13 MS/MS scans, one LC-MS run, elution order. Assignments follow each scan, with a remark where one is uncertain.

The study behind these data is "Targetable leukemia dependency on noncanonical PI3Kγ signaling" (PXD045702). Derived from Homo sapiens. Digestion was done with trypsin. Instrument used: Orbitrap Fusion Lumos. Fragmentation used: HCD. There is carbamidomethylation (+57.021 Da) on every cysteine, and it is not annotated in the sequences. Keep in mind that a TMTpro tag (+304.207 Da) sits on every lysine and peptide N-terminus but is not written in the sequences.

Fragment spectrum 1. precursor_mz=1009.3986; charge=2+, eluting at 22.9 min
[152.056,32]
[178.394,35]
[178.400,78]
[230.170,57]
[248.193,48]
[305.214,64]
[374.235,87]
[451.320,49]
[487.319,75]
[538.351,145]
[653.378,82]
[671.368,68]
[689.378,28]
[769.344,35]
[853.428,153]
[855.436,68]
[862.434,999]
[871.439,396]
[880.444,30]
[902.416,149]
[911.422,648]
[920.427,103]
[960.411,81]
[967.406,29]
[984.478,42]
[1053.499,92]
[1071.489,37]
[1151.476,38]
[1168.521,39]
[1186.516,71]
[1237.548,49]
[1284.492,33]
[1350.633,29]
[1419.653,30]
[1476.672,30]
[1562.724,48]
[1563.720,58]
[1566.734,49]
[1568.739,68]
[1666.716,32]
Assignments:
  451.320 y1 +K
  538.351 y2 +S
  653.378 y3 +D
  855.436 y5 +SD
  984.478 y6 +E
  1151.476 y7 +S[Phospho]
  1053.499 y7-H3PO4
  1168.521 y8-H3PO4
  487.319 b2-H3PO4
  769.344 b4-H3PO4
  960.411 precursor-H3PO4^2+
  305.214 intact tag
Best match: S[Phospho]LS[Phospho]DS[Phospho]ESDDSK
Confidence: 98%
Alternative assignments: none
Molecular formula: C60[13C]14H125N14[15N]4O40P3
Explained intensity: 19%
Bond coverage: 6 of 10
Protein match: Chromobox protein homolog 3 (CBX3, Q13185)
Neutral mass: 2016.783 Da

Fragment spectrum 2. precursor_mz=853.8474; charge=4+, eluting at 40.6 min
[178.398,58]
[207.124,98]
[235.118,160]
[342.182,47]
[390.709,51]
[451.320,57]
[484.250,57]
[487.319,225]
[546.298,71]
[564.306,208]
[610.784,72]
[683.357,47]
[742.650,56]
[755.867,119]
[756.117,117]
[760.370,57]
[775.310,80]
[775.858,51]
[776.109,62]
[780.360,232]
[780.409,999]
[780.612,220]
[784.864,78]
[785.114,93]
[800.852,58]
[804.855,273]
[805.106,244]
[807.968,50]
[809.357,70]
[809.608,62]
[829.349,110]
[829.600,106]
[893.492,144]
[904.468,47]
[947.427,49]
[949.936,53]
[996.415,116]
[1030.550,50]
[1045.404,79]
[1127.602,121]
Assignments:
  546.298 y5
  683.357 y6 +H
  342.182 y6^2+
  780.409 y7 +P
  390.709 y7^2+
  893.492 y8 +L
  1030.550 y9 +H
  1127.602 y10 +P
  564.306 y10^2+
  484.250 b5^2+
  949.936 y17-H3PO4^2+
  487.319 b2-H3PO4
  829.349 precursor-H3PO4^4+
  207.124 internal PH-CO
  235.118 internal PH
  829.600 precursor-H3PO4^4+ iso1
Best match: LS[Phospho]PERS[Phospho]S[Phospho]DSES[Phospho]NENEPHLPHGVSQR
Confidence: 35%
Alternative assignments: LS[Phospho]PERS[Phospho]S[Phospho]DS[Phospho]ESNENEPHLPHGVSQR (35%); LS[Phospho]PERSS[Phospho]DS[Phospho]ES[Phospho]NENEPHLPHGVSQR (10%); LS[Phospho]PERS[Phospho]SDS[Phospho]ES[Phospho]NENEPHLPHGVSQR (10%)
Protein match: Zinc phosphodiesterase ELAC protein 2 (ELAC2, Q9BQ52)
Neutral mass: 3411.360 Da

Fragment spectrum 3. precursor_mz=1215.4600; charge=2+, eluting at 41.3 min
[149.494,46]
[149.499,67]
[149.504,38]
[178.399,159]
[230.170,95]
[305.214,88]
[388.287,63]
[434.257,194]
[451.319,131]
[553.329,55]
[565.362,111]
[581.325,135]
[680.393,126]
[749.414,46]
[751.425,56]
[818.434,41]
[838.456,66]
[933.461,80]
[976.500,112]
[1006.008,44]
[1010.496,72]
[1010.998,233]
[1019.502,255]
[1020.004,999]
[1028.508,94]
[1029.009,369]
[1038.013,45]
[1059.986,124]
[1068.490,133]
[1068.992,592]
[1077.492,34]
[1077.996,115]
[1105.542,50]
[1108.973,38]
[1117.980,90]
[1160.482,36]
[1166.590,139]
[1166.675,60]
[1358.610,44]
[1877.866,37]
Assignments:
  451.319 y1 +K
  565.362 y2 +N
  751.425 y4 +GE
  838.456 y5 +S
  434.257 b1 +E
  581.325 b2 +F
  680.393 b3 +V
  749.414 b4-H3PO4
  1160.482 b7-H3PO4
  553.329 a2
  305.214 intact tag
Best match: EFVS[Phospho]S[Phospho]DES[Phospho]S[Phospho]SGENK
Confidence: 90%
Alternative assignments: none
Molecular formula: C76[13C]14H146N18[15N]4O47P4
Explained intensity: 20%
Bond coverage: 7 of 13
Protein match: FACT complex subunit SSRP1 (SSRP1, Q08945)
Neutral mass: 2428.905 Da

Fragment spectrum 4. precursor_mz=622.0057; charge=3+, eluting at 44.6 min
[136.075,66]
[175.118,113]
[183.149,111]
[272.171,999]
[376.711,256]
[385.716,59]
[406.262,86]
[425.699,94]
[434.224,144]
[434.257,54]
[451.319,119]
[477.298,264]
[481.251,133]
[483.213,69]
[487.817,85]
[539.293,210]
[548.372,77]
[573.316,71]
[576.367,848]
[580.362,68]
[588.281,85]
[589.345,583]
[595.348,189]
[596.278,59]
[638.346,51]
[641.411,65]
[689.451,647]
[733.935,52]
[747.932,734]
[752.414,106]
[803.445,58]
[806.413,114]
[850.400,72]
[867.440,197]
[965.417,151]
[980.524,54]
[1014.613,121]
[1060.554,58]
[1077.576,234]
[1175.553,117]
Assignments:
  175.118 y1 +R
  272.171 y2 +P
  425.699 y7^2+
  965.417 y8 +N[Deamidated]
  483.213 y8^2+
  1175.553 y10 +PI
  588.281 y10^2+
  406.262 b1 +T
  477.298 b2 +A
  576.367 b3 +V
  689.451 b4 +I
  1014.613 b7 +PIN[Deamidated]
  752.414 y7-H3PO4
  376.711 y7-H3PO4^2+
  867.440 y8-H3PO4
  434.224 y8-H3PO4^2+
  980.524 y9-H3PO4
  1077.576 y10-H3PO4
  539.293 y10-H3PO4^2+
  747.932 b12-H3PO4^2+
  548.372 a3
  589.345 precursor-H3PO4^3+
Best match: TAVIPIN[Deamidated]GSPRT[Phospho]PR
Confidence: 70%
Alternative assignments: none
Neutral mass: 1862.995 Da

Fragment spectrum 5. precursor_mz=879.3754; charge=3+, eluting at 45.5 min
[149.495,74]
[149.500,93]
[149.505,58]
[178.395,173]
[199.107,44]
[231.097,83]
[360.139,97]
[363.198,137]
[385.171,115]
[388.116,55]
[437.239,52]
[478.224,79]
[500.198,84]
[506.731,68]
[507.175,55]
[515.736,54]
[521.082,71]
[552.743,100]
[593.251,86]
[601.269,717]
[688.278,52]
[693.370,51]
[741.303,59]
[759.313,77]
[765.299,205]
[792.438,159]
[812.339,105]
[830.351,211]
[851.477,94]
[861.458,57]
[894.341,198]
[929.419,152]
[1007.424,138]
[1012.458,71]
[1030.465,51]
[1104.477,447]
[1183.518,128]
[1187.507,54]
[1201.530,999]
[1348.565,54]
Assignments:
  363.198 y3 +TSR
  478.224 y4 +D
  593.251 y5 +D
  765.299 y7 +GD
  894.341 y8 +E
  1007.424 y9 +L
  1104.477 y10 +P
  552.743 y10^2+
  1201.530 y11 +P
  601.269 y11^2+
  1348.565 y12 +M[Oxidation]
  929.419 b6
  1183.518 y11-H2O
  1012.458 b7-H2O
  231.097 internal TE
  360.139 internal TEE
  437.239 internal PPLE
  507.175 internal TEEM[Oxidation]
Best match: DT[Phospho]SAAVTEEM[Oxidation]PPLEGDDDTSR
Confidence: 55%
Alternative assignments: DTS[Phospho]AAVTEEM[Oxidation]PPLEGDDDTSR (45%)
Neutral mass: 2635.104 Da

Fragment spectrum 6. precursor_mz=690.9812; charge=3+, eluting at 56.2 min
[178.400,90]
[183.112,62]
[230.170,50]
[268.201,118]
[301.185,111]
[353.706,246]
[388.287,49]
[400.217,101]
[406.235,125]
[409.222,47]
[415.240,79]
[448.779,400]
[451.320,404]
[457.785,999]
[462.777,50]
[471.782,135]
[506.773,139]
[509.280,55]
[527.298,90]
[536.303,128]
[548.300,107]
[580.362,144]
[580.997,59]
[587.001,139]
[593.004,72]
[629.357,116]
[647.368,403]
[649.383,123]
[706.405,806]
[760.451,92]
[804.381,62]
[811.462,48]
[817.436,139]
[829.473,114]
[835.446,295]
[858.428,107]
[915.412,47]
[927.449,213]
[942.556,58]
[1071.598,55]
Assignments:
  451.320 y1 +K
  580.362 y2 +E
  804.381 y4 +GS[Phospho]
  858.428 b5
  649.383 y3-H3PO4
  706.405 y4-H3PO4
  353.706 y4-H3PO4^2+
  835.446 y5-H3PO4
  915.412 y5-H2O
  548.300 b3-H3PO4
  647.368 b4-H3PO4
  760.451 b5-H3PO4
  927.449 b6-H3PO4
Best match: SSS[Phospho]VLS[Phospho]LEGS[Phospho]EK
Confidence: 55%
Alternative assignments: SS[Phospho]SVLS[Phospho]LEGS[Phospho]EK (25%); S[Phospho]SSVLS[Phospho]LEGS[Phospho]EK (15%)
Protein match: Pleckstrin homology domain-containing family G member 3 (PLEKHG3, A1L390)
Neutral mass: 2069.922 Da

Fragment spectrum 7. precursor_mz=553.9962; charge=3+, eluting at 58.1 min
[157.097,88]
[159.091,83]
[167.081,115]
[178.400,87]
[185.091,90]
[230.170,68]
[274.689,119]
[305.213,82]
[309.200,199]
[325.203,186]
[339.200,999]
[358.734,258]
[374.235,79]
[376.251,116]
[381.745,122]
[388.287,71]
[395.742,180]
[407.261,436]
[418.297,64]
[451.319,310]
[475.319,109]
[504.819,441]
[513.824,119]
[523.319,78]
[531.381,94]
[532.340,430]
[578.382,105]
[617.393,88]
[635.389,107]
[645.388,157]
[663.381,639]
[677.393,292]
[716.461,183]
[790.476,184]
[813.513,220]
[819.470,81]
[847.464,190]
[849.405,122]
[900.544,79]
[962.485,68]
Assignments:
  451.319 y1 +K
  274.689 y2^2+ +P
  617.393 y3 +S[Dehydrated]
  309.200 y3^2+
  716.461 y4 +V
  358.734 y4^2+
  813.513 y5 +P
  407.261 y5^2+
  900.544 y6 +S
  376.251 b1 +A
  475.319 b2 +V
  532.340 b3 +G
  663.381 b4 +M
  847.464 b6 +PS
  635.389 a4
  819.470 a6
  157.097 internal VG
  167.081 internal S[Dehydrated]P
  185.091 internal PS
  305.213 intact tag
Best match: AVGMPSPVS[Dehydrated]PK
Confidence: 90%
Alternative assignments: none
Molecular formula: C63[13C]14H128N14[15N]4O19S
Explained intensity: 52%
Bond coverage: 10 of 10
Protein match: AF4/FMR2 family member 4 (AFF4, Q9UHB7)
Neutral mass: 1658.967 Da

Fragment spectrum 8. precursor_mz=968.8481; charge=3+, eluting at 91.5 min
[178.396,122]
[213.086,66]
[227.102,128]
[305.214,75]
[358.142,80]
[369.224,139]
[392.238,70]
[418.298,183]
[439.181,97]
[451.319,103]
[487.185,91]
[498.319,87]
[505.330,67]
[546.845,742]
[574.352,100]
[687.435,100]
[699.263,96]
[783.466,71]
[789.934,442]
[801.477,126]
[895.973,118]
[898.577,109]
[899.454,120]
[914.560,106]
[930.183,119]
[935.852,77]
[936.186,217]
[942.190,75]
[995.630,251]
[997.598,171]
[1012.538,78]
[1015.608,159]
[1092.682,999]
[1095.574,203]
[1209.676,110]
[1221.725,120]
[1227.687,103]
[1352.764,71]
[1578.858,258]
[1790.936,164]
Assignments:
  369.224 y3 +PPR
  898.577 y5 +PK
  995.630 y6 +P
  498.319 y6^2+
  1092.682 y7 +P
  546.845 y7^2+
  1221.725 y8 +E
  1352.764 y9 +M
  1578.858 y11 +PE
  789.934 y11^2+
  1790.936 y13 +PD
  895.973 y13^2+
  418.298 b1 +L
  505.330 b2 +S
  899.454 b5 +S[Phospho]LN
  1012.538 b6 +L
  574.352 b3-H3PO4
  687.435 b4-H3PO4
  801.477 b5-H3PO4
  914.560 b6-H3PO4
  1015.608 b7-H3PO4
  1095.574 b7-H2O
  1227.687 b9-H3PO4
  935.852 precursor-H3PO4^3+
  213.086 internal PD
  227.102 internal PE
  358.142 internal PEM
  439.181 internal PDPE
  487.185 internal PEME
  699.263 internal PDPEME
  305.214 intact tag
  936.186 precursor-H3PO4^3+ iso1
Best match: LSS[Phospho]LNLTPDPEMEPPPKPPR isolated at M+1
Confidence: 95%
Alternative assignments: none
Molecular formula: C114[13C]14H210N27[15N]4O40PS
Explained intensity: 87%
Bond coverage: 12 of 19
Protein match: [F-actin]-monooxygenase MICAL1 (MICAL1, Q8TDZ2)
Neutral mass: 2903.522 Da (M+1 peak)

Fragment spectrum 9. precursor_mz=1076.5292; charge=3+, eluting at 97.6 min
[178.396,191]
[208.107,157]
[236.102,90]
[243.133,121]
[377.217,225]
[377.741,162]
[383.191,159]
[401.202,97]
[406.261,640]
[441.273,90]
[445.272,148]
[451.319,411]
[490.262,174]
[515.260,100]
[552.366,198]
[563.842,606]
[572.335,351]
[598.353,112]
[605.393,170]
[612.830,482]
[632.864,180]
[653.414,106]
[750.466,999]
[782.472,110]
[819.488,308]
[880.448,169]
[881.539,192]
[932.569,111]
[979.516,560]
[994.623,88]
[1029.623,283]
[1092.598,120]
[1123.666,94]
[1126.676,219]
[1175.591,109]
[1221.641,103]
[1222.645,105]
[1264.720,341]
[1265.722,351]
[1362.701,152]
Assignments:
  451.319 y1 +K
  552.366 y2 +T
  653.414 y3 +T
  750.466 y4 +P
  612.830 y8^2+
  406.261 b1 +T
  880.448 b5
  979.516 b6 +V
  1092.598 b7 +L
  1221.641 b8 +E
  819.488 y5-H3PO4
  932.569 y6-H3PO4
  1029.623 y7-H3PO4
  1126.676 y8-H3PO4
  563.842 y8-H3PO4^2+
  572.335 b3-H3PO4
  782.472 b5-H3PO4
  881.539 b6-H3PO4
  994.623 b7-H3PO4
  1123.666 b8-H3PO4
  243.133 internal LE
  401.202 internal LEGT
  1222.645 b8 iso1
Best match: TPS[Phospho]PLVLEGTIEQSS[Phospho]PPLS[Phospho]PTTK
Confidence: 60%
Alternative assignments: TPS[Phospho]PLVLEGTIEQS[Phospho]SPPLS[Phospho]PTTK (20%); TPS[Phospho]PLVLEGT[Phospho]IEQSSPPLS[Phospho]PTTK (15%)
Protein match: Lymphocyte-specific protein 1 (LSP1, P33241)
Neutral mass: 3226.566 Da

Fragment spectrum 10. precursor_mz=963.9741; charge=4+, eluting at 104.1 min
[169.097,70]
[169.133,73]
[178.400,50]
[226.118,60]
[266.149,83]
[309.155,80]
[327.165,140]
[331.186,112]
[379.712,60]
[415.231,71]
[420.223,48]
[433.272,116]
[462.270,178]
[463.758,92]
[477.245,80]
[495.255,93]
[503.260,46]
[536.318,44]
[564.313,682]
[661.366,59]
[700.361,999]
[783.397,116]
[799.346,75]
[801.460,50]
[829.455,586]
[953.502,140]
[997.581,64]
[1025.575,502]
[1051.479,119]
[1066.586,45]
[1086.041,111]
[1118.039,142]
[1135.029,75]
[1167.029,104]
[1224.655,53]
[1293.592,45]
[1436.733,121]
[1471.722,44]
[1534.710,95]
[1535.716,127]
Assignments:
  700.361 y6
  1051.479 y9 +GLT[Phospho]
  1534.710 y14
  1167.029 y22^2+
  433.272 b2 +GA
  564.313 b3 +M
  661.366 b4 +P
  829.455 b6 +PA
  1025.575 b8 +PV
  783.397 y7-H3PO4
  953.502 y9-H3PO4
  1066.586 y10-H3PO4
  1224.655 y12-H3PO4
  1436.733 y14-H3PO4
  1118.039 y22-H3PO4^2+
  1135.029 y22-CH4SO^2+
  536.318 a3
  801.460 a6
  997.581 a8
  169.097 internal PA
  226.118 internal PAG
  266.149 internal PPA
  327.165 internal PAGT
  420.223 internal PAPPG
  462.270 internal PPAPV
  495.255 internal PAGTPA
  1535.716 y14 iso1
Best match: GAMPPAPVPAGTPAPPGPATMM[Oxidation]PDGTLGLT[Phospho]PPTTER isolated at M+1
Confidence: 50%
Alternative assignments: GAMPPAPVPAGTPAPPGPATM[Oxidation]MPDGTLGLT[Phospho]PPTTER isolated at M+1 (40%)
Protein match: Non-POU domain-containing octamer-binding protein (NONO, Q15233)
Neutral mass: 3851.867 Da (M+1 peak)

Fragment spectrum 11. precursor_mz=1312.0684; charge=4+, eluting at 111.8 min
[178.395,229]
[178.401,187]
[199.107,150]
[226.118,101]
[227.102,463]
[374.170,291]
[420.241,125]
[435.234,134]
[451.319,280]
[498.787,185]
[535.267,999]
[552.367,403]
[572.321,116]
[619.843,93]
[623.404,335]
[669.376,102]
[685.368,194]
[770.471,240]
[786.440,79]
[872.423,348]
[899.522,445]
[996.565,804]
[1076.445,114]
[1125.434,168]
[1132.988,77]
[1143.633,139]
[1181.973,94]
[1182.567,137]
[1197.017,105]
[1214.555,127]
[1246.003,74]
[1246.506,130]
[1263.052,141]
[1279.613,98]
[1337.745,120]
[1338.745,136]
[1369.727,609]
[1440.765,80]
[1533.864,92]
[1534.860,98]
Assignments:
  451.319 y1 +K
  552.367 y2 +T
  623.404 y3 +A
  770.471 y4 +F
  899.522 y5 +E
  996.565 y6 +P
  498.787 y6^2+
  1143.633 y7 +F
  572.321 y7^2+
  1369.727 y9 +PE
  685.368 y9^2+
  1440.765 y10 +A
  420.241 b1 +D
  535.267 b2 +D
  1182.567 b8
  1279.613 b9 +P
  1125.434 b17^2+
  1181.973 b18^2+ +I
  1246.003 b19^2+ +Q
  1076.445 b17-H3PO4^2+
  1132.988 b18-H3PO4^2+
  1197.017 b19-H3PO4^2+
  199.107 internal PT
  226.118 internal QP
  227.102 internal PE
  374.170 internal PEF
  1246.506 b19^2+ iso1
Best match: DDPPTHSQPDS[Phospho]DDEAEEIQWS[Phospho]DDENTATLTAPEFPEFATK isolated at M+1
Confidence: 35%
Alternative assignments: DDPPTHSQPDS[Phospho]DDEAEEIQWSDDENTAT[Phospho]LTAPEFPEFATK isolated at M+1 (20%); DDPPTHSQPDS[Phospho]DDEAEEIQWSDDENT[Phospho]ATLTAPEFPEFATK isolated at M+1 (20%); DDPPTHSQPDS[Phospho]DDEAEEIQWSDDENTATLT[Phospho]APEFPEFATK isolated at M+1 (5%)
Neutral mass: 5244.244 Da (M+1 peak)

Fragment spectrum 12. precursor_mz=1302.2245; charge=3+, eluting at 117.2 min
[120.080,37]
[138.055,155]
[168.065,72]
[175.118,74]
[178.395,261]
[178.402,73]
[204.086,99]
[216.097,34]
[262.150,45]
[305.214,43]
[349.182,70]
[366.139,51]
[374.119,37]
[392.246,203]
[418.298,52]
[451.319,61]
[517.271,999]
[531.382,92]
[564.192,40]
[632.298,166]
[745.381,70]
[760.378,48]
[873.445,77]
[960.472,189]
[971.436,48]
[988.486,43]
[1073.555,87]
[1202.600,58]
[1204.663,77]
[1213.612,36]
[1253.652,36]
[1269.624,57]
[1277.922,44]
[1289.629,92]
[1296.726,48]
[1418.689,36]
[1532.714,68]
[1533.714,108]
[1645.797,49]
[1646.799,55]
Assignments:
  175.118 y1 +R
  262.150 y2 +S
  349.182 y3 +S
  517.271 y5 +PA
  632.298 y6 +D
  745.381 y7 +L
  873.445 y8 +Q
  960.472 y9 +S
  1073.555 y10 +L
  1202.600 y11 +E
  1289.629 y12 +S
  1532.714 y14 +DQ
  1645.797 y15 +L
  392.246 b1 +S
  971.436 b6
  760.378 b5-H3PO4
  988.486 b7-H3PO4
  216.097 internal QS
  120.080 imm. F
  305.214 intact tag
  1533.714 y14 iso1
  1646.799 y15 iso1
Best match: SPSS[Phospho]DLDT[Phospho]DAEGDDFELLDQSELSQLDPASSR isolated at M+1
Confidence: 55%
Alternative assignments: SPS[Phospho]SDLDT[Phospho]DAEGDDFELLDQSELSQLDPASSR isolated at M+1 (40%)
Protein match: Reticulophagy regulator 3 (RETREG3, Q86VR2)
Neutral mass: 3903.652 Da (M+1 peak)

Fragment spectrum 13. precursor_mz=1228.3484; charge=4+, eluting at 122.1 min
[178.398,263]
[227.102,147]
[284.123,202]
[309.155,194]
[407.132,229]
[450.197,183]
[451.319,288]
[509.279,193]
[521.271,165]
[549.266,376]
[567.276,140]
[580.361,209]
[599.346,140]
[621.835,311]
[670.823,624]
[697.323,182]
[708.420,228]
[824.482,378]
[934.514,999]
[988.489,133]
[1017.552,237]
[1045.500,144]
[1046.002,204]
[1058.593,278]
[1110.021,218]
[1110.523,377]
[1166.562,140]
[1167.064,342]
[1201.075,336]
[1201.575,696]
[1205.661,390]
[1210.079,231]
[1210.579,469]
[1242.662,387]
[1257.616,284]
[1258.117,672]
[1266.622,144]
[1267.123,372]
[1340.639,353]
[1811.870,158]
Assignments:
  451.319 y1 +K
  580.361 y2 +E
  708.420 y3 +Q
  934.514 y5 +PE
  1340.639 y8 +PQT[Phospho]
  670.823 y8^2+
  1811.870 y13
  824.482 b5
  1058.593 b7 +PH
  1205.661 b8 +F
  1045.500 b17^2+
  1110.021 b18^2+ +E
  1166.562 b19^2+ +L
  1210.079 b20^2+ +S
  1266.622 b21^2+ +L
  1017.552 y6-H3PO4
  509.279 y6-H3PO4^2+
  549.266 y6-H2O^2+
  1242.662 y8-H3PO4
  621.835 y8-H3PO4^2+
  1201.075 b20-H2O^2+
  1257.616 b21-H2O^2+
  227.102 internal PE
  284.123 internal PEG
  407.132 internal PQT[Phospho]
  567.276 internal PEGPSV
  1046.002 b17^2+ iso1
  1110.523 b18^2+ iso1
  1167.064 b19^2+ iso1
  1201.575 b20-H2O^2+ iso1
  1210.579 b20^2+ iso1
  1258.117 b21-H2O^2+ iso1
  1267.123 b21^2+ iso1
Best match: FATSLPHFPGCAGPTEDELSLPEGPSVPSSSLPQT[Phospho]PEQEK isolated at M+1
Confidence: 90%
Alternative assignments: none
Molecular formula: C201[13C]14H333N48[15N]4O74PS
Explained intensity: 90%
Bond coverage: 14 of 39
Protein match: WD repeat-containing protein 62 (WDR62, O43379)
Neutral mass: 4909.364 Da (M+1 peak)